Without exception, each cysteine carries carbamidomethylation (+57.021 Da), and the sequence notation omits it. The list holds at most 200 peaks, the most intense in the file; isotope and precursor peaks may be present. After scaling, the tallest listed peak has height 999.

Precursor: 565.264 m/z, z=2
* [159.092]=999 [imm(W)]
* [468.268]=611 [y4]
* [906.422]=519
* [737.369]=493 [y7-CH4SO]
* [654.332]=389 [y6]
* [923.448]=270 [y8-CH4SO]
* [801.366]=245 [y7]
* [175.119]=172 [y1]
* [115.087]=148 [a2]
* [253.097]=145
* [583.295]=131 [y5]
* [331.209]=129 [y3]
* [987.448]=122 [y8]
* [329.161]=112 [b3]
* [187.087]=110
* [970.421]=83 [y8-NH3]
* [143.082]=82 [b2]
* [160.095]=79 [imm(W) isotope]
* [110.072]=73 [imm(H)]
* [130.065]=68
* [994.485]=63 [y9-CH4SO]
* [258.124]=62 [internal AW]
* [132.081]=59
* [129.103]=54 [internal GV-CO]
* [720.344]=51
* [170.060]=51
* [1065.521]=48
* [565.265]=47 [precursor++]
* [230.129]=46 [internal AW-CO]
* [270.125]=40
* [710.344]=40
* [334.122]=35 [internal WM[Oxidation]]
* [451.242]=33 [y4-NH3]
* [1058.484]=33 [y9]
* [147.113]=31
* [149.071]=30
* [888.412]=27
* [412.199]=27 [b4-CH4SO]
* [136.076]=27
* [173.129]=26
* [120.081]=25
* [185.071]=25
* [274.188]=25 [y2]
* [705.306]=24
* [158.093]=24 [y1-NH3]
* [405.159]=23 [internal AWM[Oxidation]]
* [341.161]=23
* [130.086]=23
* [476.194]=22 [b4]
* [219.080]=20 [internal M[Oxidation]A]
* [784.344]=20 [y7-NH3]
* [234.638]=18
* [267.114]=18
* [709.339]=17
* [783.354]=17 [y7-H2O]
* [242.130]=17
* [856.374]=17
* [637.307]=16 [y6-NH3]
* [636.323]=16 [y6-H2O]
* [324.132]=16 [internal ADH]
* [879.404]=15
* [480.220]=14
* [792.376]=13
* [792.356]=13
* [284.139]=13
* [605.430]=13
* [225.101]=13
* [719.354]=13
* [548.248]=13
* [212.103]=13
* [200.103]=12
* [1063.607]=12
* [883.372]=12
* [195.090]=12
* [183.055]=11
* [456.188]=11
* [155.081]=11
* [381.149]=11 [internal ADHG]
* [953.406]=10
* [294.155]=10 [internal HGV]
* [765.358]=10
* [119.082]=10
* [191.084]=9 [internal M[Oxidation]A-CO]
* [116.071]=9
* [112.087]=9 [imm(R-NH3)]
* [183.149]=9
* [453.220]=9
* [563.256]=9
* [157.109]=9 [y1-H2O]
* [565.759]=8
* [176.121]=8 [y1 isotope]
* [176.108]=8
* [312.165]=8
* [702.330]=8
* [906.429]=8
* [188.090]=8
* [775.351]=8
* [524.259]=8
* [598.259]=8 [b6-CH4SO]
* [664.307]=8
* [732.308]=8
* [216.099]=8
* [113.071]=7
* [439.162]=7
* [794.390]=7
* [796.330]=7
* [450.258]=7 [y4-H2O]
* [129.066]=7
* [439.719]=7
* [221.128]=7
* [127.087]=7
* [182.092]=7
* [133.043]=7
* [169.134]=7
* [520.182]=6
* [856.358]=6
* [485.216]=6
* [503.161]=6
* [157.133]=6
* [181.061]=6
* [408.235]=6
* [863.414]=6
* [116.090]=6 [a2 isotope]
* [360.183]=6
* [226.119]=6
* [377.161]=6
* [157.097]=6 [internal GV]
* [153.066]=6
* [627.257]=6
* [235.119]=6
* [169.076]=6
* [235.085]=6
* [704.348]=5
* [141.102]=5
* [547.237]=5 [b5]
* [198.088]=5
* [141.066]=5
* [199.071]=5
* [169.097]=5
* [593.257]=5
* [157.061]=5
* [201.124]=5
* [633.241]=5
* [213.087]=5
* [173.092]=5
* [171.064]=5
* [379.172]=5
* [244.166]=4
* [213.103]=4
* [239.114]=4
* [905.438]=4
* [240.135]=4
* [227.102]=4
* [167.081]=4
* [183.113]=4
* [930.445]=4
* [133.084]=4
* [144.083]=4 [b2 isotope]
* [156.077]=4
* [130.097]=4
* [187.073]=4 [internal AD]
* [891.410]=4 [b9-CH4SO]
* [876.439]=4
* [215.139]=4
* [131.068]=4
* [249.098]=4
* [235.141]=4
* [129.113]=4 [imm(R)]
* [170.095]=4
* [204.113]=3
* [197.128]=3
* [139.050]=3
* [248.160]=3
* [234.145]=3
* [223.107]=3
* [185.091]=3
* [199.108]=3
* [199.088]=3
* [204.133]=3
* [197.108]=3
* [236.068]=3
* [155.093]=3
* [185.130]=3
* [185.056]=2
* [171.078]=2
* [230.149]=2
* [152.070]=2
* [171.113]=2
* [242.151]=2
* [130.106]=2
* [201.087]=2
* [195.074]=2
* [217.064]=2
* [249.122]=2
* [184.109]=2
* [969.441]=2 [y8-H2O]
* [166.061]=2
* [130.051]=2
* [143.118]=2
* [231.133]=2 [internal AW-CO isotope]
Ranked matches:
1) AAWM[Oxidation]ADHGVR, 99%
Modifications: oxidation on M4
Molecular formula: C48H72N16O14S
Bonds covered: 9 of 9
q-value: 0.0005
Residues whose order the peaks leave open: none

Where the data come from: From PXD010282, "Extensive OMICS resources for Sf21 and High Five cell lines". Species listed for the study: Spodoptera frugiperda and Trichoplusia ni. The sample: strain: Sf21; material: cells; extract: tryptic peptides, high pH reversed-phase prefractionated; method: MaxQuant Andromeda peak list, HCD FTMS. Proteins were subjected to digestion with trypsin. Fragment peaks have been charge-reduced to 1+ wherever their charge could be determined.